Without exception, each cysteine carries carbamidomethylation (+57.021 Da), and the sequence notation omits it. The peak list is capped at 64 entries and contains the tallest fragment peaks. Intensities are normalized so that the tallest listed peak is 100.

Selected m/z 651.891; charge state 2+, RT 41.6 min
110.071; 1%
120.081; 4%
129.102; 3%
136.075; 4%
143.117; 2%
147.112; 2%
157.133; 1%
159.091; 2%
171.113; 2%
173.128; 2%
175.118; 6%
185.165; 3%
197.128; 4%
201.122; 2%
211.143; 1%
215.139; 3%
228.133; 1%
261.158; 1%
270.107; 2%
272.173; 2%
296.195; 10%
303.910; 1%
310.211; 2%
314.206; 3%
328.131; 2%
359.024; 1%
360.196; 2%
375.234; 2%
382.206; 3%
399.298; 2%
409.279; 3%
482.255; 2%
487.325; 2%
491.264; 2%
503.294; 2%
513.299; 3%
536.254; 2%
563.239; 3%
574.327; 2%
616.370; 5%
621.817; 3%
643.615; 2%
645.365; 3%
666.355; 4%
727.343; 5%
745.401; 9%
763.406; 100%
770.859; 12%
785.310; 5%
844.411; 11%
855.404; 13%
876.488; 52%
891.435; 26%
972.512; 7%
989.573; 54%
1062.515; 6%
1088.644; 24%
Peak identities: 175.118 is y_1 +R; 666.355 is y_5; 763.406 is y_6 +P; 382.206 is y_6++; 876.488 is y_7 +L; 989.573 is y_8 +I; 1088.644 is y_9 +V; 215.139 is b_2 +LT; 314.206 is b_3 +V; 745.401 is y_6-H2O; 197.128 is b_2-H2O; 296.195 is b_3-H2O; 409.279 is b_4-H2O; 173.128 is TV-CO internal; 201.122 is TV internal; 211.143 is LP internal; 136.075 is imm Y
Top hit: LTVILPQSLYR, probability 99%
Modified residues: none
Elemental formula: C61H103N15O16
Calculated mass: 1301.7707 Da
Explained intensity: 65%
Cleavages seen: 6 of 10
Source protein: Uncharacterized protein (PPAR00522_LOCUS8954, A0A7S0YIP5)
Precursor neutral mass: 1301.767 Da

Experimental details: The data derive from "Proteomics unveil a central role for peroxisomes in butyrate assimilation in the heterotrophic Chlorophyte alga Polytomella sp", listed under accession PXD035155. The sample derives from Polytomella sp. SAG 198.80. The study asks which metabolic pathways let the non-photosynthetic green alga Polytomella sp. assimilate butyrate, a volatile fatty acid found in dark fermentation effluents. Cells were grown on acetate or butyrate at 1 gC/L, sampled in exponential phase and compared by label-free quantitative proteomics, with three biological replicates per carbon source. The sample: strain: SAG 198.80; material: cells; medium: HBP medium with butyrate (1 gC/L); time: exponential growth phase. Digest: trypsin. Run on Q Exactive HF.